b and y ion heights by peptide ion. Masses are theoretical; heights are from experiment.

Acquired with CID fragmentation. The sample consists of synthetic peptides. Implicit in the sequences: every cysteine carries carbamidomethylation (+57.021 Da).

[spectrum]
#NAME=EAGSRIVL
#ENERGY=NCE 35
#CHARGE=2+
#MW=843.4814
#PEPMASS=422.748
# m/z	Intensität	Zuordnung
713.39	35	b7+
644.41	35	y6+
614.33	13	b6+
500.36	13	y4+
358.23	26	y7++
357.20	43	b7++
344.25	13	y3+
322.71	17	y6++
231.17	65	y2+
201.09	9	b2+
132.10	100	y1+

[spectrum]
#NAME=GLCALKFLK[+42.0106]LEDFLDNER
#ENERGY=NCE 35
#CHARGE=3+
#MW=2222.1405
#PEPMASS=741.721
# m/z	Intensität	Zuordnung
1430.77	1	b12+
1320.64	3	y10+
1315.74	3	b11+
1186.70	9	b10+
1150.54	24	y9+
1073.62	24	b9+
1037.45	34	y8+
1027.02	16	y16++
1025.02	11	b17++
960.50	20	b16++
947.01	17	y15++
911.49	13	y14++
908.41	72	y7+
903.51	63	b8+
854.95	17	y13++
845.97	100	b14++
793.38	28	y6+
790.43	16	b7+
789.42	69	b13++
717.37	5	y11++
715.89	33	b12++
660.83	22	y10++
658.38	59	b11++
646.32	59	y5+
643.36	9	b6+
593.85	44	b10++
575.77	15	y9++
537.31	38	b9++
533.23	98	y4+
519.23	4	y8++
515.26	21	b5+
454.71	1	y7++
452.26	4	b8++
418.20	23	y3+
402.18	3	b4+
397.20	3	y6++
331.14	4	b3+
304.16	9	y2+

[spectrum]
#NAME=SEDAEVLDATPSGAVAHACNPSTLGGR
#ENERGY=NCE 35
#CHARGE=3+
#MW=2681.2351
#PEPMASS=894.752
# m/z	Intensität	Zuordnung
1233.59	5	y25++
1176.07	4	y24++
1169.55	1	y11+
1140.56	15	y23++
1076.03	37	y22++
1032.49	7	y10+
1031.45	12	b10+
1026.50	100	y21++
969.96	81	y20++
961.45	10	y9+
930.41	7	b9+
912.44	35	y19++
876.93	43	y18++
861.40	1	b18++
859.37	11	b8+
826.40	75	y17++
801.42	1	y8+
777.88	2	y16++
744.34	10	b7+
734.36	1	y15++
687.38	2	y7+
670.33	2	y13++
631.26	12	b6+
620.80	3	y12++
585.28	2	y11++
532.19	5	b5+
403.15	2	b4+
332.11	5	b3+

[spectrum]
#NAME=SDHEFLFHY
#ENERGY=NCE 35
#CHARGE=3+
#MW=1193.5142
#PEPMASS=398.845
# m/z	Intensität	Zuordnung
726.36	1	y5+
616.24	31	b5+
579.29	27	y4+
554.25	18	y8++
507.23	14	b8++
496.73	10	y7++
469.17	7	b4+
466.21	100	y3+
365.16	30	b6++
363.68	3	y5++
340.13	3	b3+
319.14	5	y2+
308.62	19	b5++
290.15	21	y4++
235.09	1	b4++
233.61	7	y3++
182.08	13	y1+

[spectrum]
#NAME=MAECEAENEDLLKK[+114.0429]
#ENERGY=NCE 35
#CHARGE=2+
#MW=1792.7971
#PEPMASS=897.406
# m/z	Intensität	Zuordnung
1591.73	1	y12+
1533.66	25	b13+
1462.68	18	y11+
1405.56	60	b12+
1302.65	30	y10+
1292.48	29	b11+
1179.39	44	b10+
1173.61	74	y9+
1102.57	87	y8+
1064.37	25	b9+
973.53	82	y7+
935.32	10	b8+
859.49	47	y6+
831.89	38	y13++
821.28	29	b7+
796.37	32	y12++
767.33	20	b13++
731.85	57	y11++
730.45	55	y5+
692.24	22	b6+
651.83	5	y10++
621.20	24	b5+
615.42	61	y4+
587.31	3	y9++
551.79	2	y8++
502.33	54	y3+
492.16	9	b4+
487.27	3	y7++
389.25	100	y2+
332.13	8	b3+
261.16	29	y1+

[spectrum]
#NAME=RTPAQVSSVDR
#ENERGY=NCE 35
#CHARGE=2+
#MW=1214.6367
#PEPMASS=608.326
# m/z	Intensität	Zuordnung
1059.54	30	y10+
1041.53	100	b10+
958.50	35	y9+
926.51	12	b9+
861.44	3	y8+
827.44	7	b8+
790.41	3	y7+
740.40	7	b7+
662.35	7	y6+
653.37	8	b6+
563.28	10	y5+
554.30	17	b5+
530.28	3	y10++
521.27	3	b10++
479.75	10	y9++
476.25	3	y4+
426.25	3	b4+
389.21	2	y3+
327.19	2	b6++
290.15	3	y2+
258.16	5	b2+
175.12	13	y1+

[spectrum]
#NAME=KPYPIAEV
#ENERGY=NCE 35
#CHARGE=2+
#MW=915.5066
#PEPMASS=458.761
# m/z	Intensität	Zuordnung
799.43	100	b7+
691.37	14	y6+
670.39	53	b6+
599.36	28	b5+
528.30	14	y5+
431.25	2	y4+
400.22	65	b7++
389.22	15	b3+
335.70	8	b6++
318.17	8	y3+
300.18	3	b5++
247.13	10	y2+
226.15	16	b2+

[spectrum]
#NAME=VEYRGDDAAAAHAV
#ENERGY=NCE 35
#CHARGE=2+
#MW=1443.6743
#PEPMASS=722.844
# m/z	Intensität	Zuordnung
1119.51	57	b11+
1048.47	15	b10+
977.43	9	b9+
906.40	2	b8+
897.41	1	y10+
835.36	21	b7+
673.31	9	y13++
664.30	81	b13++
628.79	100	b12++
610.33	12	y7+
608.79	46	y12++
605.30	4	b5+
560.26	3	b11++
548.28	2	b4+
539.29	2	y6+
524.74	4	b10++
489.22	1	b9++
468.26	3	y5+
397.22	4	y4+
326.18	8	y3+

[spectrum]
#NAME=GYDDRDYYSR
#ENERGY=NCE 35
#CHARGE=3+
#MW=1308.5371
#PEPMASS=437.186
# m/z	Intensität	Zuordnung
545.23	100	y8++
524.70	2	b8++
487.72	6	y7++
425.21	7	y3+
336.12	2	b3+
262.15	2	y2+
221.09	7	b2+

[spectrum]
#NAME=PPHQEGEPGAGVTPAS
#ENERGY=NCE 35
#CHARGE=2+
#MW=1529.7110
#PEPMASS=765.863
# m/z	Intensität	Zuordnung
1257.59	100	b13+
1199.55	1	y13+
1156.54	56	b12+
1057.47	3	b11+
1000.45	14	b10+
929.41	2	b9+
775.34	27	b7+
756.39	22	y9+
717.34	2	y15++
713.34	58	b15++
677.82	4	b14++
668.81	3	y14++
659.34	1	y8+
646.29	2	b6+
629.30	45	b13++
602.31	1	y7+
589.27	1	b5+
578.77	10	b12++
531.28	3	y6+
529.24	5	b11++
465.21	1	b9++
375.19	25	y4+
274.14	34	y3+

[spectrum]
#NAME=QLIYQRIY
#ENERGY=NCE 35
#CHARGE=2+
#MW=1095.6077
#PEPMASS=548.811
# m/z	Intensität	Zuordnung
968.56	2	y7+
915.54	26	b7+
855.47	52	y6+
802.46	9	b6+
742.39	52	y5+
518.30	2	b4+
484.78	3	y7++
458.27	100	b7++
428.24	17	y6++
401.73	11	b6++
371.70	3	y5++
355.23	22	b3+
295.17	4	y2+
242.15	25	b2+
182.08	44	y1+